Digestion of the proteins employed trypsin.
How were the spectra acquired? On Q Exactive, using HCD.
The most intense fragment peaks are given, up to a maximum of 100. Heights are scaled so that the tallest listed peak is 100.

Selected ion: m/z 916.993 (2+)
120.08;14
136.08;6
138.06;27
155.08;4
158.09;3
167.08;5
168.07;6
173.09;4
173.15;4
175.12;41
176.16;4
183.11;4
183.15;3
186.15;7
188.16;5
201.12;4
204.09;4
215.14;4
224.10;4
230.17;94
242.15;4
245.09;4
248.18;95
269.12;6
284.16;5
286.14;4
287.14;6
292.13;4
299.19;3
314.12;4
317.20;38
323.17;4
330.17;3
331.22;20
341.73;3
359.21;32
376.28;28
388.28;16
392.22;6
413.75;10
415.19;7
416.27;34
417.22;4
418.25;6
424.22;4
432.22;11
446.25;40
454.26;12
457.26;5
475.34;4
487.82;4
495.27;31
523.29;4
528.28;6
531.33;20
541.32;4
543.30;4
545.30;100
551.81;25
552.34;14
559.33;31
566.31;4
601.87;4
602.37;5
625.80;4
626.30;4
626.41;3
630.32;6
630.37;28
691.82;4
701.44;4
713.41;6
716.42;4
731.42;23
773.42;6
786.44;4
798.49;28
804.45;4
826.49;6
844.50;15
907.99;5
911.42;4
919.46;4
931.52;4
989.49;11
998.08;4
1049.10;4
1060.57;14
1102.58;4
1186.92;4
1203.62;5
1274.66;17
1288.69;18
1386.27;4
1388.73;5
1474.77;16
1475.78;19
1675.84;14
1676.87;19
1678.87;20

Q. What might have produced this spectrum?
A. [TMT6plex]-ESLATLSELDLGAER (99%)

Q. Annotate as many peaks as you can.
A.
m/z 545.30: y5
m/z 230.17: tag ion
m/z 175.12: y1
m/z 446.25: b2
m/z 359.21: b1
m/z 559.33: b3
m/z 630.37: b4
m/z 731.42: b5
m/z 531.33: a3
m/z 331.22: a1
m/z 1475.78: y14 iso1
m/z 1288.69: b10
m/z 1274.66: y12
m/z 1474.77: y14
m/z 844.50: b6
m/z 1060.57: b8
m/z 432.22: y4
m/z 989.49: y9
m/z 415.19: y4-17
m/z 418.25: a2
m/z 287.14: y2-17
m/z 528.28: y5-17
m/z 826.49: b6-18
m/z 713.41: b5-18
m/z 773.42: y7
m/z 1203.62: y11
m/z 907.99: p-18^2
m/z 602.37: a4
m/z 286.14: internal-DLG
m/z 931.52: b7
m/z 242.15: internal-LGA
m/z 1102.58: y10
m/z 541.32: b3-18
m/z 330.17: internal-LSE
m/z 158.09: y1-17

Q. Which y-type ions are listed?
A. y1, y4, y5, y7, y9, y10, y11, y12 and y14.